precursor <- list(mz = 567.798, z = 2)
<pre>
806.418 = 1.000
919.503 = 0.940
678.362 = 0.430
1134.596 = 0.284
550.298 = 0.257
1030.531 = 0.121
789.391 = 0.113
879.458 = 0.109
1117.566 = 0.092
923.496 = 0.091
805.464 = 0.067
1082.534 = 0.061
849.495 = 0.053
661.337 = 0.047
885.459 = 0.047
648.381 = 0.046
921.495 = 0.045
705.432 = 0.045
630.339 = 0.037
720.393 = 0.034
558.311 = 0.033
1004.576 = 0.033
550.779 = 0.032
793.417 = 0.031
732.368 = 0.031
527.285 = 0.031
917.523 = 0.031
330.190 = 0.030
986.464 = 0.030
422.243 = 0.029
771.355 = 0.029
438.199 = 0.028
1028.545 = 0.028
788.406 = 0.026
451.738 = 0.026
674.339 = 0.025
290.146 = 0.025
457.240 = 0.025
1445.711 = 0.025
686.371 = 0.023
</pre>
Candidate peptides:
* SQIQQFIDR [0.99]
Mods: none | Molecular formula: C49H79N15O16 | Bonds covered: 6 of 8 | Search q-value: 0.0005 | Precursor neutral mass: 1133.581 Da | Order taken from the database: S1-Q2, D8-R9
Fragment ions: 290.146: y2; 550.298: y4; 678.362: y5; 806.418: y6; 919.503: y7; 457.240: b4; 732.368: b6; 661.337: y5-NH3; 788.406: y6-H2O; 789.391: y6-NH3; 451.738: y7-NH3^2; 1030.531: y8-NH3; 1134.596: precursor

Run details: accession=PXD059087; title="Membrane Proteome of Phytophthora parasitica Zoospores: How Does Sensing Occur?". Sampled organism(s): Phytophthora nicotianae. Recorded for this sample: material: zoospore flagella membrane fraction; time: zoospore stage; medium: V8 liquid medium, then 2% water agar for 7 days, zoospores released in water; extract: membrane-enriched (Mem-PER), SDS-PAGE gel band in-gel tryptic digest. Proteolysis: trypsin. The data come from timsTOF Pro.